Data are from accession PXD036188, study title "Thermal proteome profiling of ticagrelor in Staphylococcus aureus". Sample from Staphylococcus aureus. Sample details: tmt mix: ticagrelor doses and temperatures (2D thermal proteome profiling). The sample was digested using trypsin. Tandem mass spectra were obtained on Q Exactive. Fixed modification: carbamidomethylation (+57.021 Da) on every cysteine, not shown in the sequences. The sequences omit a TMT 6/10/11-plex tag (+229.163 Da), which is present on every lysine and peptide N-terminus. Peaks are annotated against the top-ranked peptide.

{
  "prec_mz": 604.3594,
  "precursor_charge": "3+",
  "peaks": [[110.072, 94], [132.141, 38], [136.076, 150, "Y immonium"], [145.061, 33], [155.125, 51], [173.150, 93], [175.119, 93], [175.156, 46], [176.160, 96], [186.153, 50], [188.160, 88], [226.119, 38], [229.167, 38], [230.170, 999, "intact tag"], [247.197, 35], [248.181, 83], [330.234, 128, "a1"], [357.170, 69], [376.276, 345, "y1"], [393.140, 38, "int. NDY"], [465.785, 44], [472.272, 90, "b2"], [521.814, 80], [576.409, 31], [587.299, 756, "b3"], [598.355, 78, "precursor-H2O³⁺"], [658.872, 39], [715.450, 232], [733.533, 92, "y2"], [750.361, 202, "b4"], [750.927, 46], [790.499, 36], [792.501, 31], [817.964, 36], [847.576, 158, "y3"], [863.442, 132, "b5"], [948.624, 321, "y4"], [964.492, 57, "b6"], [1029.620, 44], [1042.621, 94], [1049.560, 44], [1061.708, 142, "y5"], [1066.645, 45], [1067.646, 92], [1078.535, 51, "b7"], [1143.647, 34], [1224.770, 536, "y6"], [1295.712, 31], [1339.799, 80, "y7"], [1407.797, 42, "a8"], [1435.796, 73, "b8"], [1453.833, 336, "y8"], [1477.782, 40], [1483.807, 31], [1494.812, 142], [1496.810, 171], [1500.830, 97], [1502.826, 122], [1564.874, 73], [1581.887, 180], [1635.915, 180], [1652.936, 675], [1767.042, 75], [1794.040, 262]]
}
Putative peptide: QNDYLTNKK
ID confidence: 99%
Chemical formula: C72[13C]12H138N17[15N]3O23 | Calculated mass: 1810.0557 Da | Explained intensity: 55% | Bonds covered: 8 of 8 | Neutral mass: 1810.056 Da